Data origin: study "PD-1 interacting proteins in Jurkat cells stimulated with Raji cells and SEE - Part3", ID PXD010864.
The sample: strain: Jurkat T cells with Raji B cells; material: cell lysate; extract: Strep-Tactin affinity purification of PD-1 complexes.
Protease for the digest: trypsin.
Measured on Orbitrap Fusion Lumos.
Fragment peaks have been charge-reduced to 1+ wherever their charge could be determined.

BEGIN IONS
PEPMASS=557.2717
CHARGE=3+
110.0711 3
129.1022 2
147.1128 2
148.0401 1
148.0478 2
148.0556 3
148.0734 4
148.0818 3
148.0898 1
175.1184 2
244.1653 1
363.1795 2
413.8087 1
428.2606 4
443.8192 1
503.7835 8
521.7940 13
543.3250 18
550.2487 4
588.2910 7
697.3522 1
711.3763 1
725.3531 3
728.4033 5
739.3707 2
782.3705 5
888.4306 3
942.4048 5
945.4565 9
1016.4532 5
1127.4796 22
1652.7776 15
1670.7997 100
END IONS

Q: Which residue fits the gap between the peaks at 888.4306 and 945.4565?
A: A residue mass of 57.0215, that of glycine (G), matches the observed gap of 57.0259.

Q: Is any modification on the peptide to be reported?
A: Yes: carbamidomethylation on C5 and carbamidomethylation on C8.

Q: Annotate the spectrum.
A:
m/z 175.1184: y(1)
m/z 543.3250: y(5)
m/z 728.4033: y(7)
m/z 888.4306: y(8)
m/z 945.4565: y(9)
m/z 428.2606: b(4)
m/z 588.2910: b(5)
m/z 725.3531: b(6)
m/z 363.1795: b(6)^2+
m/z 782.3705: b(7)
m/z 942.4048: b(8)
m/z 1127.4796: b(10)
m/z 711.3763: y(7)-NH3
m/z 697.3522: a(6)
m/z 110.0711: immonium H

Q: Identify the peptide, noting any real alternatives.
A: RGTLC[Carbamidomethyl]HGC[Carbamidomethyl]GQPITGR
Assignment confidence: 99%

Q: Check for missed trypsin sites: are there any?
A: 1, namely after R1.

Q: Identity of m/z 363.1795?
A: The ion observed at m/z 363.1795 is b(6)^2+. It represents the first 6 residues (RGTLCH), charge 2+.

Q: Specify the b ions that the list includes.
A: b4, b5, b6, b7, b8 and b10.